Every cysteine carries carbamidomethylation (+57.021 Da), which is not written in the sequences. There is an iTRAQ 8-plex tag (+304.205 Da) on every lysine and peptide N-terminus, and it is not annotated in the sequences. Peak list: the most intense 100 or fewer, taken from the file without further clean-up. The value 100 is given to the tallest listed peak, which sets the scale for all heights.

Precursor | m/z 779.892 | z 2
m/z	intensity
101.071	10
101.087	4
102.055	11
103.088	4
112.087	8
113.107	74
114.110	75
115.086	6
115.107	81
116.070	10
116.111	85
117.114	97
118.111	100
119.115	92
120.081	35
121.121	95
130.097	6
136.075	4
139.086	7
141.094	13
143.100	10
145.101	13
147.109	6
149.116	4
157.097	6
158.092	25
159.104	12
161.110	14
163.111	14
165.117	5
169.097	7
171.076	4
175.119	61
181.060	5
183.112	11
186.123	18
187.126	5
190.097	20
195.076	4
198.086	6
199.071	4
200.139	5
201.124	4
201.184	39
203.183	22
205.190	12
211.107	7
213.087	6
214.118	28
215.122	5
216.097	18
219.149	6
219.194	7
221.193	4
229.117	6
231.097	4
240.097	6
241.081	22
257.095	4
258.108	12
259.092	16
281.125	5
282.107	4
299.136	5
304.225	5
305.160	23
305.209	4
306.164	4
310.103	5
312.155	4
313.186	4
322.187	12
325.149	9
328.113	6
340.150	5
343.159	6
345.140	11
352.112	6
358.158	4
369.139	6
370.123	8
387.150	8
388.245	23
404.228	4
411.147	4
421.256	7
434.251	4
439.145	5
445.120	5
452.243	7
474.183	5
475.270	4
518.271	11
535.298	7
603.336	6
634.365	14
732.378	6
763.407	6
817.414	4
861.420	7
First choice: M(+15.99)SQEEVNVFR, 0.99
Mods: oxidation on M1; Calculated mass: 1557.7764 Da; Bond coverage: 7 of 9; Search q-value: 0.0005
Explained peaks: Imm-Q = 101.07, Imm-E = 102.06, Imm-R-NH3 = 112.09, tag reporter = 113.11, tag reporter = 114.11, tag reporter = 115.11, tag reporter = 116.11, tag reporter = 117.11, tag reporter = 118.11, tag reporter = 119.12, tag reporter = 121.12, y1-NH3 = 158.09, y1 = 175.12, y2-NH3 = 305.16, tag ion = 305.21, y2-NH3 13C = 306.16, int VNV = 313.19, y2 = 322.19, int EVN-H2O = 325.15, int EEV-H2O = 340.15, int EVN = 343.16, int SQE = 345.14, int EEV = 358.16, int QEE-H2O = 369.14, int QEE = 387.15, y3-NH3 = 404.23, y3 = 421.26, b1 = 452.24, int SQEE = 474.18, y4-NH3 = 518.27, y4 = 535.30, b3-CH4SO = 603.34, y5 = 634.37, b4-CH4SO = 732.38, y6 = 763.41, b5-CH4SO = 861.42

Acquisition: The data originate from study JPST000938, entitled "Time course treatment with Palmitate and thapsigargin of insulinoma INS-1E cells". In terms of species, the sample is from Rattus rattus. Conditions of this sample: material: INS-1E insulinoma cells; strain: INS-1E. Digestion was done with trypsin. Instrument: LTQ Orbitrap Velos, HCD.